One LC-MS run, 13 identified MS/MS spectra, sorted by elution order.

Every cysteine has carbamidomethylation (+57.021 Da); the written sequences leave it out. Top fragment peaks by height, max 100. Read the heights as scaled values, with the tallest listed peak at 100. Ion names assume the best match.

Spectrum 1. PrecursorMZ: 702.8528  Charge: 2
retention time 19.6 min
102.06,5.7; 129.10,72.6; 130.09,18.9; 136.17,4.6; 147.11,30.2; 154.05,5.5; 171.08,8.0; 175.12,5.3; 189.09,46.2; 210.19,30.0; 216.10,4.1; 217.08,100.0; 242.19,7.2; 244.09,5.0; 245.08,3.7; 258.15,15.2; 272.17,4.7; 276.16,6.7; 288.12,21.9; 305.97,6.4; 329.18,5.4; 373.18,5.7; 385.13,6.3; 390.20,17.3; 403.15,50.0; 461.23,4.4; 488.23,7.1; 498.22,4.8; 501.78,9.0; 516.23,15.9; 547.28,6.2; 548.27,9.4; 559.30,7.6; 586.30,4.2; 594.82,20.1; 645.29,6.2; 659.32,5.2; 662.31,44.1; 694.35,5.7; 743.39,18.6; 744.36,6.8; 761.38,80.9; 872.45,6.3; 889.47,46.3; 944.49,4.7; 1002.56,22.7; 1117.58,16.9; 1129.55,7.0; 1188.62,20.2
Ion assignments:
147.11 → y1 +K
276.16 → y2 +E
390.20 → y3 +N
461.23 → y4 +A
548.27 → y5 +S
662.31 → y6 +N
761.38 → y7 +V
889.47 → y8 +K
1002.56 → y9 +L
501.78 → y9^2
1117.58 → y10 +D
559.30 → y10^2
1188.62 → y11 +A
594.82 → y11^2
217.08 → b2 +SE
288.12 → b3 +A
403.15 → b4 +D
516.23 → b5 +L
743.39 → b7 +KV
1129.55 → b11
129.10 → y1-18
130.09 → y1-17
258.15 → y2-18
373.18 → y3-17
645.29 → y6-17
744.36 → y7-17
872.45 → y8-17
586.30 → y11-17^2
385.13 → b4-18
498.22 → b5-18
189.09 → a2
488.23 → a5
694.35 → precursor-17^2
216.10 → NE-28 internal
242.19 → LK internal
244.09 → NE internal
102.06 → imm. E
Rank 1: SEADLKVNSANEK
Chance of being right: 99%
Next best: none
Protein: V-type ATP synthase subunit E (atpE, Q184F0) | Measured neutral mass: 1403.691 Da

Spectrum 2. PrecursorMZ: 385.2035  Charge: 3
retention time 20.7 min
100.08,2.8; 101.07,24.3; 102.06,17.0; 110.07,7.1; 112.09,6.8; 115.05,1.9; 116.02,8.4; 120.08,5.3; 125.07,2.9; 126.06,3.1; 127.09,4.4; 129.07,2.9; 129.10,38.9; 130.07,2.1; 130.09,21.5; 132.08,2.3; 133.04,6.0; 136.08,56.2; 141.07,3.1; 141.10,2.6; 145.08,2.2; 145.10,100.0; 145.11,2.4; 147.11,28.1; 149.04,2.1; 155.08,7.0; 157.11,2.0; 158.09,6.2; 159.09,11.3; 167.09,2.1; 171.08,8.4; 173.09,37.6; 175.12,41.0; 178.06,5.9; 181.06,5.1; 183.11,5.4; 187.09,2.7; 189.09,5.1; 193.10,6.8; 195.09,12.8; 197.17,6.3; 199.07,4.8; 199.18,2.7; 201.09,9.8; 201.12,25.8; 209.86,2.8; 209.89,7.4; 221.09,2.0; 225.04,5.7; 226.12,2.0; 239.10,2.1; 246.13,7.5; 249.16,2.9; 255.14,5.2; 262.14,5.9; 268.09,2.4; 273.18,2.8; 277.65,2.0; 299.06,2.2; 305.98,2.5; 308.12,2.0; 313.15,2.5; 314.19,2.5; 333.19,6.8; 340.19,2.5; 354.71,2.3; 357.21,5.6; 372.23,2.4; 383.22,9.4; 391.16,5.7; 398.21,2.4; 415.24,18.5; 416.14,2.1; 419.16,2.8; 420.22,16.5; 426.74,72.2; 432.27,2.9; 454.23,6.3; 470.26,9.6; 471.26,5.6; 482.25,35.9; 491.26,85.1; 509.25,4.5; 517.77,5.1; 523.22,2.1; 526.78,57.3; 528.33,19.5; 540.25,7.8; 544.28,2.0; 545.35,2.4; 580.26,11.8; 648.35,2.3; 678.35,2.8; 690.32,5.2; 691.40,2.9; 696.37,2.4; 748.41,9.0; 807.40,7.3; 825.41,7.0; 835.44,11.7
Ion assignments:
175.12 → y1 +R
432.27 → y3 +TR
545.35 → y4 +L
273.18 → y4^2
354.71 → y5^2 +Y
383.22 → y6^2 +G
426.74 → y7^2 +S
491.26 → y8^2 +E
526.78 → y9^2 +A
173.09 → b2 +TA
157.11 → y1-18
158.09 → y1-17
314.19 → y2-17
415.24 → y3-17
528.33 → y4-17
691.40 → y5-17
748.41 → y6-17
835.44 → y7-17
482.25 → y8-18^2
517.77 → y9-18^2
155.08 → b2-18
145.10 → a2
201.09 → AE internal
308.12 → SGY internal
102.06 → imm. E
112.09 → imm. R-17
136.08 → imm. Y
Rank 1: TAESGYLTRR
Chance of being right: 99%
Next best: none
Protein: DNA-directed RNA polymerase subunit beta' (rpoC, Q18CF3) | Measured neutral mass: 1152.589 Da
Probable co-eluting peptide: KIDNTCSWK, charge 3, m/z 384.52; its peaks: y1 147.11, y2 333.19, b3 357.21, y3 420.22, b4 471.26, y4 580.26

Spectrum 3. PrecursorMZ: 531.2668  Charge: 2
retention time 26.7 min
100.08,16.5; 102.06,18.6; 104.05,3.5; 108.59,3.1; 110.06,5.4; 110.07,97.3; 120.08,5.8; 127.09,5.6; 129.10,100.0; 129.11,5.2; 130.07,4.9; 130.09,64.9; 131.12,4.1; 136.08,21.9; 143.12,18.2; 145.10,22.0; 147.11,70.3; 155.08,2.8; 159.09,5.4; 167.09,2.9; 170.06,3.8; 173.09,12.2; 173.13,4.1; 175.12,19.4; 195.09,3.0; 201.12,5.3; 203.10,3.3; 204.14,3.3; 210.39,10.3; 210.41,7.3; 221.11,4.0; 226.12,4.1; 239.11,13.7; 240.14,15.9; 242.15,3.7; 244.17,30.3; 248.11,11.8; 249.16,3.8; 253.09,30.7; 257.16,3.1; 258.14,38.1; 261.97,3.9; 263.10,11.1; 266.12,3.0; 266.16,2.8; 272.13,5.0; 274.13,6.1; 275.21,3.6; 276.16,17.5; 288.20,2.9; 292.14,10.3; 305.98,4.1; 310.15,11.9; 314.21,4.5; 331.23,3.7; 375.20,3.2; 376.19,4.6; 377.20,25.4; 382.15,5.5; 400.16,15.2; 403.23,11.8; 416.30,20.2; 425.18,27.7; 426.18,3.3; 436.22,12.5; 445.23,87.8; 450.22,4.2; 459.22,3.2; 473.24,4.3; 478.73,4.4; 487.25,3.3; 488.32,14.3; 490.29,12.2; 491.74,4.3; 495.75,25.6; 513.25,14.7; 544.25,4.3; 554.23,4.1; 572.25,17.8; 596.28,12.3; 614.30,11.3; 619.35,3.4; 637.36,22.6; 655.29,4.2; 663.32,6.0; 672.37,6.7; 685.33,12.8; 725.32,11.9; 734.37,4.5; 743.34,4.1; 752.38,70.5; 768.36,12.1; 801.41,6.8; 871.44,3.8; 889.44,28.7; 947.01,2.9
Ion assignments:
147.11 → y1 +K
276.16 → y2 +E
377.20 → y3 +T
490.29 → y4 +L
637.36 → y5 +F
752.38 → y6 +D
889.44 → y7 +H
445.23 → y7^2
495.75 → y8^2 +T
173.09 → b2 +AT
310.15 → b3 +H
425.18 → b4 +D
572.25 → b5 +F
685.33 → b6 +L
129.10 → y1-18
130.09 → y1-17
258.14 → y2-18
619.35 → y5-18
734.37 → y6-18
436.22 → y7-18^2
155.08 → b2-18
292.14 → b3-18
554.23 → b5-18
768.36 → b7-18
145.10 → a2
544.25 → a5
221.11 → TH-18 internal
239.11 → TH internal
253.09 → HD internal
263.10 → DF internal
376.19 → DFL internal
400.16 → HDF internal
513.25 → HDFL internal
102.06 → imm. E
110.07 → imm. H
120.08 → imm. F
Rank 1: ATHDFLTEK
Chance of being right: 99%
Next best: none
Protein: Acyl-CoA N-acyltransferase (CD630_36190, Q181L9) | Measured neutral mass: 1060.519 Da

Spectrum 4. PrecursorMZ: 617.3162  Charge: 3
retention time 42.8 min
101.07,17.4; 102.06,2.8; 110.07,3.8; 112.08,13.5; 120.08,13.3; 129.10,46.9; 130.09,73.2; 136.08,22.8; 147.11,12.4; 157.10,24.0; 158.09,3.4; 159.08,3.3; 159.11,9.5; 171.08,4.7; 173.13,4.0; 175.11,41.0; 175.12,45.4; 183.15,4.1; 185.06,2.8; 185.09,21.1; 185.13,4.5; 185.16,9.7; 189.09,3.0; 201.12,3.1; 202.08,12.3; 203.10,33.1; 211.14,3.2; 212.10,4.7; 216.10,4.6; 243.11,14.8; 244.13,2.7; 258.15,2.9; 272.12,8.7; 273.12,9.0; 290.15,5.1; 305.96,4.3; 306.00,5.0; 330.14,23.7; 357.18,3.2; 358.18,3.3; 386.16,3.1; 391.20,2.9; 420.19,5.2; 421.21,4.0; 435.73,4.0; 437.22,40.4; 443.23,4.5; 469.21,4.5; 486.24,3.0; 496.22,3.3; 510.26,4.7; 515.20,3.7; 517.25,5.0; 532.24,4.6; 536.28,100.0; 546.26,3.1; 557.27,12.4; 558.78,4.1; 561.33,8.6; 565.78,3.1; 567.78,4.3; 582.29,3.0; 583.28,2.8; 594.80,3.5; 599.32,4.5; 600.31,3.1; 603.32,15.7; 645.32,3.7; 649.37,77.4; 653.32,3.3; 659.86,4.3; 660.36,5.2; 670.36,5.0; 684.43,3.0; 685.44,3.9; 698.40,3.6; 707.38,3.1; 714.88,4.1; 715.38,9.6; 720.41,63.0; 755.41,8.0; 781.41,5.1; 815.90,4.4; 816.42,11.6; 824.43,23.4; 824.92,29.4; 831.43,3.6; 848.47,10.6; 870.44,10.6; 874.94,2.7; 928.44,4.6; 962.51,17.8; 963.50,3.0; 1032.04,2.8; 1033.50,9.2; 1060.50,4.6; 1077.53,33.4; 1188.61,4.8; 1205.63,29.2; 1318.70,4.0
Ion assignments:
175.12 → y1 +R
290.15 → y2 +D
437.22 → y3 +F
536.28 → y4 +V
649.37 → y5 +I
720.41 → y6 +A
848.47 → y7 +Q
962.51 → y8 +N
1077.53 → y9 +D
1205.63 → y10 +K
603.32 → y10^2
1318.70 → y11 +I
659.86 → y11^2
824.43 → y14^2 +SNQ
203.10 → b2 +TT
532.24 → b5 +SNQ
645.32 → b6 +I
565.78 → b10^2
707.38 → b13^2 +AIV
158.09 → y1-17
273.12 → y2-17
420.19 → y3-17
831.43 → y7-17
1060.50 → y9-17
1188.61 → y10-17
594.80 → y10-17^2
714.88 → y12-18^2
715.38 → y12-17^2
185.09 → b2-18
272.12 → b3-18
515.20 → b5-17
755.41 → b7-18
870.44 → b8-18
557.27 → b10-17^2
175.11 → a2
171.08 → TS-18 internal
185.13 → AI internal
189.09 → TS internal
202.08 → SN internal
243.11 → NQ internal
330.14 → SNQ internal
443.23 → SNQI internal
486.24 → KDNQ internal
101.07 → imm. Q
120.08 → imm. F
660.36 → y11^2 13C
824.92 → y14^2 13C
Rank 1: TTSNQIKDNQAIVFDR
Chance of being right: 99%
Next best: none
Protein: Phage capsid family (CD630_p040, Q17ZS7) | Measured neutral mass: 1848.927 Da

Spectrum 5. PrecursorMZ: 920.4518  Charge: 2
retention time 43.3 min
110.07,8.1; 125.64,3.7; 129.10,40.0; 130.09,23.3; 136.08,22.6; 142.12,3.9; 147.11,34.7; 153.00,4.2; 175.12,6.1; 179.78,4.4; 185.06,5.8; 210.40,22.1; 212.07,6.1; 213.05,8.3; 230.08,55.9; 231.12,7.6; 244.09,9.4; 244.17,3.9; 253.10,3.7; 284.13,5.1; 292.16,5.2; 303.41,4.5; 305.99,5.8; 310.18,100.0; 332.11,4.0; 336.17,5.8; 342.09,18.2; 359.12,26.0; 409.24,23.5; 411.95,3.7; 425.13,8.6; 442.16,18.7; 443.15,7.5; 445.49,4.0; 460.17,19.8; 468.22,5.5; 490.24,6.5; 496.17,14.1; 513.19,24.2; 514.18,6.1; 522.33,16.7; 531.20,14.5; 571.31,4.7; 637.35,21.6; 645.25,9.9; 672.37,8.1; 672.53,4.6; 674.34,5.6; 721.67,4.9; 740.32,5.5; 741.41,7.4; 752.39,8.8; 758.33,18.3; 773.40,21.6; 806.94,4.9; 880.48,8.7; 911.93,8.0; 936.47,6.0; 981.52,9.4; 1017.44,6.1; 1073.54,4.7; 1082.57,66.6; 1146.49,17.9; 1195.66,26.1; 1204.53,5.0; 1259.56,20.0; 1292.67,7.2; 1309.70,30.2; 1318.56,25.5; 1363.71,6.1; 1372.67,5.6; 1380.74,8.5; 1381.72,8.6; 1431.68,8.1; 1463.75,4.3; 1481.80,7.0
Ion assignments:
147.11 → y1 +K
310.18 → y2 +Y
409.24 → y3 +V
522.33 → y4 +I
637.35 → y5 +D
752.39 → y6 +D
880.48 → y7 +K
981.52 → y8 +T
1082.57 → y9 +T
1195.66 → y10 +I
1309.70 → y11 +N
1380.74 → y12 +A
1481.80 → y13 +T
230.08 → b2 +DN
359.12 → b3 +E
460.17 → b4 +T
531.20 → b5 +A
645.25 → b6 +N
758.33 → b7 +I
1318.56 → b12
129.10 → y1-18
130.09 → y1-17
292.16 → y2-18
1292.67 → y11-17
1363.71 → y12-17
212.07 → b2-18
213.05 → b2-17
342.09 → b3-17
442.16 → b4-18
443.15 → b4-17
513.19 → b5-18
514.18 → b5-17
740.32 → b7-18
911.93 → precursor-17^2
244.09 → NE internal
136.08 → imm. Y
Rank 1: DNETANITTKDDIVYK
Chance of being right: 99%
Next best: none
Protein: histidine kinase (CD630_26370, Q182X0) | Measured neutral mass: 1838.889 Da

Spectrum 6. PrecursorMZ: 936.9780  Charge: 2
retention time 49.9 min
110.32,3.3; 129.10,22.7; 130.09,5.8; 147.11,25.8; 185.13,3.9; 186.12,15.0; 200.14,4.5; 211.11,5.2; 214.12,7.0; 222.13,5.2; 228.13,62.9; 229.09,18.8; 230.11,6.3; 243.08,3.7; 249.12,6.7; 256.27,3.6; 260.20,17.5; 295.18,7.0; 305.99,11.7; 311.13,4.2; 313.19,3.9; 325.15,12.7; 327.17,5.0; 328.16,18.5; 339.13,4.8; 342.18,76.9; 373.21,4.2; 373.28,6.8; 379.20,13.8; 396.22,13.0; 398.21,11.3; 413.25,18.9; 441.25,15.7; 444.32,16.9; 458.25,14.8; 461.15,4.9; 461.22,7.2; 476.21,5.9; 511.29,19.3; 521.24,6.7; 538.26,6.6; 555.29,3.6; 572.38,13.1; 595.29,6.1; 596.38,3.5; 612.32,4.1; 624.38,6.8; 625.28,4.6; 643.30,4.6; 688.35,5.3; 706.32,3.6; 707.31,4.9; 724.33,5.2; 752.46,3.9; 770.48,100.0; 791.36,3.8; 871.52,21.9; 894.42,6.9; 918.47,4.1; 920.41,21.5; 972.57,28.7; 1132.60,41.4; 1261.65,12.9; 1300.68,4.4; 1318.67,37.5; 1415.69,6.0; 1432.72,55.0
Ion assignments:
147.11 → y1 +K
260.20 → y2 +I
373.28 → y3 +I
444.32 → y4 +A
572.38 → y6 +GA
770.48 → y8 +PT
871.52 → y9 +T
972.57 → y10 +T
1132.60 → y11 +C
1261.65 → y12 +E
1318.67 → y13 +G
1432.72 → y14 +N
228.13 → b2 +LN
342.18 → b3 +N
441.25 → b4 +V
555.29 → b5 +N
129.10 → y1-18
130.09 → y1-17
1415.69 → y14-17
211.11 → b2-17
325.15 → b3-17
538.26 → b5-17
595.29 → b6-17
724.33 → b7-17
200.14 → a2
413.25 → a4
185.13 → AI internal
186.12 → NV-28 internal
214.12 → NV internal
229.09 → NN internal
230.11 → TGA internal
313.19 → GAAI internal
327.17 → PTGA internal
328.16 → NNV internal
398.21 → PTGAA internal
461.15 → NGEC internal
511.29 → PTGAAI internal
Rank 1: LNNVNGECTTPTGAAIIK
Chance of being right: 99%
Next best: none
Measured neutral mass: 1871.941 Da

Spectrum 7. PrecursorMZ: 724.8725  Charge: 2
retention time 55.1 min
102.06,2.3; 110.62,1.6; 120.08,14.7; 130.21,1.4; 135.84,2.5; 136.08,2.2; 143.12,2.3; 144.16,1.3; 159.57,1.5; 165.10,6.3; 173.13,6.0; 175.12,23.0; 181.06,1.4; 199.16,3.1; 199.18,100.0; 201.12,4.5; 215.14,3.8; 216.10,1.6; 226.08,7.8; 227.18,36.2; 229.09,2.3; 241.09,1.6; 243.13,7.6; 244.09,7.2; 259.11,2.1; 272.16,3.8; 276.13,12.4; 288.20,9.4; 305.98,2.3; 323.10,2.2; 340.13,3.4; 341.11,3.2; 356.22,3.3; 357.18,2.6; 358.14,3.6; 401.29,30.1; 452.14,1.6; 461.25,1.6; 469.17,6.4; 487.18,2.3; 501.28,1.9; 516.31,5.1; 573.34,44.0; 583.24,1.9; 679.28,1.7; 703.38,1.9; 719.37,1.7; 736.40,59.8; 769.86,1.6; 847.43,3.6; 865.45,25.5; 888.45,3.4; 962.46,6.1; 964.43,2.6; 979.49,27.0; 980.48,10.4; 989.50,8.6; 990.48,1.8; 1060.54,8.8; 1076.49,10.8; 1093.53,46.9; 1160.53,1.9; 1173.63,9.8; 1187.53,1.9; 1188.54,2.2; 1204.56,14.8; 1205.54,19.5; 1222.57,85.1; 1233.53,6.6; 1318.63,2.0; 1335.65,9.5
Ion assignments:
175.12 → y1 +R
288.20 → y2 +I
401.29 → y3 +I
516.31 → y4 +D
573.34 → y5 +G
736.40 → y6 +Y
865.45 → y7 +E
979.49 → y8 +N
1093.53 → y9 +N
1222.57 → y10 +E
1335.65 → y11 +I
227.18 → b2 +II
356.22 → b3 +E
719.37 → y6-17
847.43 → y7-18
962.46 → y8-17
1076.49 → y9-17
1204.56 → y10-18
1205.54 → y10-17
1318.63 → y11-17
199.18 → a2
215.14 → IE-28 internal
216.10 → EN-28 internal
226.08 → EN-18 internal
229.09 → NN internal
243.13 → IE internal
244.09 → EN internal
340.13 → ENN-18 internal
357.18 → IEN internal
358.14 → ENN internal
487.18 → ENNE internal
102.06 → imm. E
136.08 → imm. Y
Rank 1: IIENNEYGDIIR
Chance of being right: 99%
Next best: none
Protein: Uridine kinase (CD630_05570, Q189A1) | Measured neutral mass: 1447.730 Da

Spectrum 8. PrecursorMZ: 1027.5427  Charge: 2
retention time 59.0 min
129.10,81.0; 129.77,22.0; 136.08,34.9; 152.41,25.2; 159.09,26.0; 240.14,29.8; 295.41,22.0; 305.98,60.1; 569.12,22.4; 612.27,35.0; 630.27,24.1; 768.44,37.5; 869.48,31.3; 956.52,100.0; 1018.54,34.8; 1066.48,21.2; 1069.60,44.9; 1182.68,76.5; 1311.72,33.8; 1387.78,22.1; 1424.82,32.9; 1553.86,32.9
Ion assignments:
768.44 → y7
869.48 → y8 +T
956.52 → y9 +S
1069.60 → y10 +L
1182.68 → y11 +L
1311.72 → y12 +E
1424.82 → y13 +L
1553.86 → y14 +E
630.27 → b5
129.10 → y1-18
612.27 → b5-18
1018.54 → precursor-18^2
Rank 1: ENEKELELLSTGHSNLLK
Chance of being right: 90%
Next best: none
Protein: Nuclease SbcCD subunit C (sbcC, Q18AP3) | Measured neutral mass: 2053.071 Da

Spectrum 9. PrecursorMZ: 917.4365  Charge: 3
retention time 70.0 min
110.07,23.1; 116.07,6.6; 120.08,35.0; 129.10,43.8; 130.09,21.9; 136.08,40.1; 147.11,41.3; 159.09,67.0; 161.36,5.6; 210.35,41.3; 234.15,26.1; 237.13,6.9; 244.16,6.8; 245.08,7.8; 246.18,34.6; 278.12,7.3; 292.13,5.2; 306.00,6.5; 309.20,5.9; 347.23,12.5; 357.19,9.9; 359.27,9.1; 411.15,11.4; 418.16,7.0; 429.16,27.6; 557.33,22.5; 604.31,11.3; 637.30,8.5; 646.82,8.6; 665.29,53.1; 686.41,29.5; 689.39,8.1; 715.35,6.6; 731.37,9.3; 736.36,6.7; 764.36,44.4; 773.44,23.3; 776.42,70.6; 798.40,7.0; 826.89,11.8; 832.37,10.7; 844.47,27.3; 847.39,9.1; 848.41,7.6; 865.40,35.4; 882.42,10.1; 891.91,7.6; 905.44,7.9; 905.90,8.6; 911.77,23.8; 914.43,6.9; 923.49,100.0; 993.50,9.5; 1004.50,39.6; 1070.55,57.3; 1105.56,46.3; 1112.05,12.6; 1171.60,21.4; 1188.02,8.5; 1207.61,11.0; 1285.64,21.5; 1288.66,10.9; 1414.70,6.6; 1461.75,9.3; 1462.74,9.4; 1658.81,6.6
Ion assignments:
147.11 → y1 +K
246.18 → y2 +V
359.27 → y3 +I
689.39 → y6 +SNE
776.42 → y7 +S
923.49 → y8 +F
1070.55 → y9 +F
1171.60 → y10 +T
1285.64 → y11 +N
1414.70 → y12 +E
1112.05 → y19^2
429.16 → b4
665.29 → b6 +VH
764.36 → b7 +V
865.40 → b8 +T
993.50 → b9 +K
1207.61 → b11 +VD
604.31 → b11^2
914.43 → b16^2
129.10 → y1-18
130.09 → y1-17
411.15 → b4-18
847.39 → b8-18
832.37 → b15-17^2
905.44 → b16-18^2
905.90 → b16-17^2
1188.02 → b21-17^2
736.36 → a7
911.77 → precursor-17^3
237.13 → VH internal
245.08 → DE internal
418.16 → SSNE internal
110.07 → imm. H
120.08 → imm. F
Rank 1: [Gln->pyro-Glu]-QTTDVHVTKVDEENTFFSSNEIVK
Chance of being right: 90%
Next best: none
Protein: Phosphoribosylformylglycinamidine synthase (purL, Q18CW3) | Measured neutral mass: 2749.288 Da

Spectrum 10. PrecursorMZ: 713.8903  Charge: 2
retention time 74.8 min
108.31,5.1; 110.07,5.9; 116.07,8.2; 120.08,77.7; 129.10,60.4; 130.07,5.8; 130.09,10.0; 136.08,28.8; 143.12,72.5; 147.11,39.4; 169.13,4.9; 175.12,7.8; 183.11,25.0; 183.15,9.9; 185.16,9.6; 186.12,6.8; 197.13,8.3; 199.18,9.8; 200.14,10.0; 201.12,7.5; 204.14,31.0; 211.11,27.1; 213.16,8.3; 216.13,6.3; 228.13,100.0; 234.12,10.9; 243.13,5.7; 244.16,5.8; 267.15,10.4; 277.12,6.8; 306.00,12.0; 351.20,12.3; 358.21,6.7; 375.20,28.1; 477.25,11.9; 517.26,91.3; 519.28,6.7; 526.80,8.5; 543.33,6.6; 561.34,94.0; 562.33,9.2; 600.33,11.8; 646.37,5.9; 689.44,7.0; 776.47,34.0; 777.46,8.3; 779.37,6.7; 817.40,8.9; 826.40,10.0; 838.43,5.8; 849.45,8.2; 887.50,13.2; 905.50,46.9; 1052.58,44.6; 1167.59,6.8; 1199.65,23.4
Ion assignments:
147.11 → y1 +K
204.14 → y2 +G
351.20 → y3 +F
561.34 → y5 +PL
689.44 → y6 +K
776.47 → y7 +S
905.50 → y8 +E
1052.58 → y9 +F
526.80 → y9^2
1199.65 → y10 +F
600.33 → y10^2
228.13 → b2 +LN
375.20 → b3 +F
129.10 → y1-18
130.09 → y1-17
186.12 → y2-18
887.50 → y8-18
211.11 → b2-17
200.14 → a2
277.12 → FE internal
358.21 → PLF internal
120.08 → imm. F
Rank 1: LNFFESKPLFGK
Chance of being right: 99%
Next best: none
Protein: uroporphyrinogen-III C-methyltransferase (cobA + hemD, Q180R8) | Measured neutral mass: 1425.766 Da

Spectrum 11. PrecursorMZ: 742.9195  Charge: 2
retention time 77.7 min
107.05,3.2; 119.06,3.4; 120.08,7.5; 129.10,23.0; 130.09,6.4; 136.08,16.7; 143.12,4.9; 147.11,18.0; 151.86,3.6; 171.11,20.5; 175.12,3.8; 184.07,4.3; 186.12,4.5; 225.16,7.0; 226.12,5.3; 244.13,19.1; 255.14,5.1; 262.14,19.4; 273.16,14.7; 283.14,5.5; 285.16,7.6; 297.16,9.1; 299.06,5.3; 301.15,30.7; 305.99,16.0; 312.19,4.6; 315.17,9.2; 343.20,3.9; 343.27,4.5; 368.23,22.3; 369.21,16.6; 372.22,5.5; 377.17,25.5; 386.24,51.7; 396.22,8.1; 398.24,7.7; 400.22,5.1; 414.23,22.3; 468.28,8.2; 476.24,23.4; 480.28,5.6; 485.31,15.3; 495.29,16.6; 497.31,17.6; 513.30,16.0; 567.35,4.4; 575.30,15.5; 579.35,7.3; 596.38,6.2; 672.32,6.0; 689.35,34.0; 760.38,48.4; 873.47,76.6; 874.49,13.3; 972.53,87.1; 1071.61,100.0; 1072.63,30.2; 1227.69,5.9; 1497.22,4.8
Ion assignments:
147.11 → y1 +K
262.14 → y2 +D
377.17 → y3 +D
476.24 → y4 +V
575.30 → y5 +V
689.35 → y6 +N
760.38 → y7 +A
873.47 → y8 +L
972.53 → y9 +V
1071.61 → y10 +V
1227.69 → y12 +GV
171.11 → b2 +LG
315.17 → b4 +SG
414.23 → b5 +V
513.30 → b6 +V
129.10 → y1-18
130.09 → y1-17
244.13 → y2-18
672.32 → y6-17
297.16 → b4-18
396.22 → b5-18
495.29 → b6-18
143.12 → a2
386.24 → a5
485.31 → a6
285.16 → ANV internal
301.15 → GSGV internal
343.20 → SGVV internal
398.24 → VLAN internal
Rank 1: LGSGVVVLANVVDDK
Chance of being right: 99%
Next best: none
Protein: Alanine--tRNA ligase (alaS, Q18BE7) | Measured neutral mass: 1483.824 Da

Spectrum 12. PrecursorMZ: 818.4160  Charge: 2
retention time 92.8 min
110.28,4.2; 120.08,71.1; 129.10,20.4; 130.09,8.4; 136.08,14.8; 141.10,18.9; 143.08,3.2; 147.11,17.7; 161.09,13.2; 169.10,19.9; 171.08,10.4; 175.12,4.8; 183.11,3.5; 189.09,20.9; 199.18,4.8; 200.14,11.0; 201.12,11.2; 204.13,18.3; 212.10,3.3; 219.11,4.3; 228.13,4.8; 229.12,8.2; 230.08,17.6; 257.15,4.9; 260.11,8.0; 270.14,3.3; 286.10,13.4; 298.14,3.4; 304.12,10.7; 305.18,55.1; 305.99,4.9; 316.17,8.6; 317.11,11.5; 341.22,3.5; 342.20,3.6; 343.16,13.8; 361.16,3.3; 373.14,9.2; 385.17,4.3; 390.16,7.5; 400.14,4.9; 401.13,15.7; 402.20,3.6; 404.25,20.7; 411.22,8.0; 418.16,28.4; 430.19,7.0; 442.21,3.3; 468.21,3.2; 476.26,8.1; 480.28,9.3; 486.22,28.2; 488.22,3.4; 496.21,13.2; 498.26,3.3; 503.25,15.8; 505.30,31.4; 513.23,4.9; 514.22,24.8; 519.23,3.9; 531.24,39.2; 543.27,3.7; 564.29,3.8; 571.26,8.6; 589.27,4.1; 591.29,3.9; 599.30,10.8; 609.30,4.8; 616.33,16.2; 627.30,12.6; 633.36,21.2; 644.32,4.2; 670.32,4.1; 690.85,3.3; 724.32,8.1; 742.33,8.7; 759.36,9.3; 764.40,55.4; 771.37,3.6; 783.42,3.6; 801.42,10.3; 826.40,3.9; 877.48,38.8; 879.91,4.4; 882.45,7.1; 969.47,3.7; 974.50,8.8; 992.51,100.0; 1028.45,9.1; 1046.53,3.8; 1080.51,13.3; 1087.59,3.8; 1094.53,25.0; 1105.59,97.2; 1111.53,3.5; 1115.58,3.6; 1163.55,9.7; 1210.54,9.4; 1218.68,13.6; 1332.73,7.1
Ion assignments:
147.11 → y1 +K
204.13 → y2 +G
305.18 → y3 +T
404.25 → y4 +V
505.30 → y5 +T
633.36 → y6 +Q
764.40 → y7 +M
877.48 → y8 +I
992.51 → y9 +D
1105.59 → y10 +L
1218.68 → y11 +L
189.09 → b2 +TS
304.12 → b3 +D
418.16 → b4 +N
531.24 → b5 +L
644.32 → b6 +L
759.36 → b7 +D
129.10 → y1-18
130.09 → y1-17
616.33 → y6-17
974.50 → y9-18
171.08 → b2-18
286.10 → b3-18
400.14 → b4-18
401.13 → b4-17
513.23 → b5-18
514.22 → b5-17
627.30 → b6-17
742.33 → b7-17
161.09 → a2
390.16 → a4
503.25 → a5
183.11 → TV-18 internal
200.14 → NL-28 internal
201.12 → TV internal
228.13 → NL internal
229.12 → LD internal
230.08 → DN internal
260.11 → MQ internal
317.11 → SDN internal
342.20 → LLD internal
343.16 → DNL internal
361.16 → MQT internal
430.19 → SDNL internal
488.22 → DIMQ internal
Rank 1: TSDNLLDIMQTVTGK
Chance of being right: 99%
Next best: none
Protein: DUF1177 domain-containing protein (CD630_07800, Q189X3) | Measured neutral mass: 1634.817 Da

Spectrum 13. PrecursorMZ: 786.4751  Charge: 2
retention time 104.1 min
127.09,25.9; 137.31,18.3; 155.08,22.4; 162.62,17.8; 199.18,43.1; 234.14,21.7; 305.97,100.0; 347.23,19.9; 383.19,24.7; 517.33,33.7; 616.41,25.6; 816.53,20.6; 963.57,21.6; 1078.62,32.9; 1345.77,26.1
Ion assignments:
234.14 → y2 +SK
347.23 → y3 +L
517.33 → y5 +GI
616.41 → y6 +V
816.53 → y8 +SL
963.57 → y9 +F
1078.62 → y10 +D
1345.77 → y13 +GPL
199.18 → a2
127.09 → GP-28 internal
155.08 → GP internal
383.19 → GPLD internal
Rank 1: ILGPLDFSLVGILSK
Chance of being right: 99%
Next best: none
Protein: Uncharacterized protein (CD630_19340, Q187P5) | Measured neutral mass: 1570.936 Da

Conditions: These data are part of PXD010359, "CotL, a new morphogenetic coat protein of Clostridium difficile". The sample was sourced from Clostridioides difficile 630. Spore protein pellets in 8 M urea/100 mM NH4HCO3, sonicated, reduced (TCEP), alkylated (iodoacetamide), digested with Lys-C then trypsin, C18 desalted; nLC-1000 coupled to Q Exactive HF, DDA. Conditions of this sample: strain: 630; material: spores; extract: total spore proteins, urea 8 M. Protein digestion was performed with trypsin. Tandem mass spectra were obtained on Q Exactive HF by means of HCD fragmentation.